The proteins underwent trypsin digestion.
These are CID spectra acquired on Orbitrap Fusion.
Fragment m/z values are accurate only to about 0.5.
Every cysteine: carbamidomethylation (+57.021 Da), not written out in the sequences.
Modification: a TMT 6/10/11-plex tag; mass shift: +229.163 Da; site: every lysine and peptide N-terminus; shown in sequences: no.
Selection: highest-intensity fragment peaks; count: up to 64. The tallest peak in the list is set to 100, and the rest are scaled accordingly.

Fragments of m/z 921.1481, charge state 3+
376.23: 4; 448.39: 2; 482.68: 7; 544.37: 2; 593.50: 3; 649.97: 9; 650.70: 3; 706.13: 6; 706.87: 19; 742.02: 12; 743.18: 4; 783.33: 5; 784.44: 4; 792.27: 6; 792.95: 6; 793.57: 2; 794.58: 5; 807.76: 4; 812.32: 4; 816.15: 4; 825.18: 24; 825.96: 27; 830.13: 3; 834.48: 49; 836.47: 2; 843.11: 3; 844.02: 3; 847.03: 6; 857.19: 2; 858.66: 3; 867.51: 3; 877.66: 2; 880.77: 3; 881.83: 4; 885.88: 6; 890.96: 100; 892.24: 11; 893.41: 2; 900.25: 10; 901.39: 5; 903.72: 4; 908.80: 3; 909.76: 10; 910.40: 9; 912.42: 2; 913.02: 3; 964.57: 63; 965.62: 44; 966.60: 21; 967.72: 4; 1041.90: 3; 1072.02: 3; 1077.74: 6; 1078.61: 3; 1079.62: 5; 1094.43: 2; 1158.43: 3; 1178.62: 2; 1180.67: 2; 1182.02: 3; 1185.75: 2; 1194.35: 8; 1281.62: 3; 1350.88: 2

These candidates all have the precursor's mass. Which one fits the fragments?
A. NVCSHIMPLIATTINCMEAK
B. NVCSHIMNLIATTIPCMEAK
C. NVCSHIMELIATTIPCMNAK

Which one? B, NVCSHIMNLIATTIPCMEAK. Matched ions (b and y): 10 for A, 18 for B and 5 for C.

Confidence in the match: very high
Identified fragments: 376.23 y1 | 867.51 y5 | 964.57 y6 | 1077.74 y7 | 1178.62 y8 | 1350.88 y10 | 649.97 b9^2+ | 706.87 b10^2+ | 742.02 b11^2+ | 843.11 b13^2+ | 1281.62 b9-NH3 | 890.96 b14-H2O^2+ or b14-NH3^2+ | 965.62 y6 M+1 | 1078.61 y7 M+1